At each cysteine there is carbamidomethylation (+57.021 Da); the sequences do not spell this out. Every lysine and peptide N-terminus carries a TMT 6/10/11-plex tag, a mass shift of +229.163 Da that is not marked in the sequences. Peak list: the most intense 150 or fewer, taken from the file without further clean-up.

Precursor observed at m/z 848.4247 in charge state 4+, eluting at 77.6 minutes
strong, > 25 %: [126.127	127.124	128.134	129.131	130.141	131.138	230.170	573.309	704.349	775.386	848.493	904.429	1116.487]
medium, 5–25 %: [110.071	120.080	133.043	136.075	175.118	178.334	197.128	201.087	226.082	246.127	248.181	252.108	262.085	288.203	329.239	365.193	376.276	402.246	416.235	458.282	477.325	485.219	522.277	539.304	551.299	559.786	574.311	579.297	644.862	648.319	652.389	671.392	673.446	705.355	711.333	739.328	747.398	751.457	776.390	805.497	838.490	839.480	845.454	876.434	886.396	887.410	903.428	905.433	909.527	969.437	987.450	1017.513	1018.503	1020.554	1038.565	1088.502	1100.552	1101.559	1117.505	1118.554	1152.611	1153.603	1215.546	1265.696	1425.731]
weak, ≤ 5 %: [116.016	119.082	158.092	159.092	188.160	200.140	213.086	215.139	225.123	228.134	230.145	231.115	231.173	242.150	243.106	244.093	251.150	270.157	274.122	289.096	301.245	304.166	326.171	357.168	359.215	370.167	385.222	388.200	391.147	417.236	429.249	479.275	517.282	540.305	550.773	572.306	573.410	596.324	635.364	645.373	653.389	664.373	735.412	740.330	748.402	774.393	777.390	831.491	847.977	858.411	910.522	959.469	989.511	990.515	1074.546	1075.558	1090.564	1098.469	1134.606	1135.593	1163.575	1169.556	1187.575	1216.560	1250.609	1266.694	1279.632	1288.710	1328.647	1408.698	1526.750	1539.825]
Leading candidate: EGYCFTEVLQNMCQIGSSNRNPVTK 0.99
Mods: only the fixed ones | Matched intensity: 35% | Bonds covered: 14 of 24 | Source protein: Fibrillin-1 (FBN1, P35555) | Position in protein: 2336-2360 | Precursor neutral mass: 3389.670 Da | Stretches of unproven order: Q10-M12, C13-I15, G16-N21, P22-V23
Annotated peaks: 128.134 = tag reporter | 230.170 = whole tag | 127.124 = tag reporter | 129.131 = tag reporter | 126.127 = tag reporter | 130.141 = tag reporter | 131.138 = tag reporter | 1116.487 = b7+ | 739.328 = b4+ | 133.043 = immonium C(cam) | 579.297 = b3+ | 120.080 = immonium F | 376.276 = y1+ | 886.396 = b5+ | 644.862 = y10++ | 673.446 = y4+ | 551.299 = a3+ | 477.325 = y2+ | 1215.546 = b8+ | 136.075 = immonium Y | 987.450 = b6+ | 969.437 = b6-H2O+ | 416.235 = b2+ | 845.454 = y13++ | 711.333 = a4+ | 359.215 = b1+ | 740.330 = b4+ isotope | 1216.560 = b8+ isotope | 1098.469 = b7-H2O+ | 959.469 = y15-NH3++ | 231.173 = whole tag isotope | 1288.710 = y10+ | 417.236 = b2+ isotope | 1328.647 = b9+
Probably mixed in: VEDMAELTCLNEASVLHNLR [z=3] - 175.118 = y1+ | 288.203 = y2+ | 402.246 = y3+ | 458.282 = b2+ | 539.304 = y4+ | 573.309 = b3+ | 652.389 = y5+ | 704.349 = b4+ | 751.457 = y6+ | 775.386 = b5+ | 838.490 = y7+ | 904.429 = b6+ | 909.527 = y8+ | 1017.513 = b7+ | 1038.565 = y9+ | 1118.554 = b8+ | 1152.611 = y10+ | 1265.696 = y11+ | 1425.731 = y12+

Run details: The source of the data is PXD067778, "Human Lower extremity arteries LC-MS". The sample analysed here came from Homo sapiens. Experimental condition: material: lower extremity artery. Proteins were digested with trypsin. Peptides were fragmented with HCD and the spectra were recorded on TripleTOF 5600.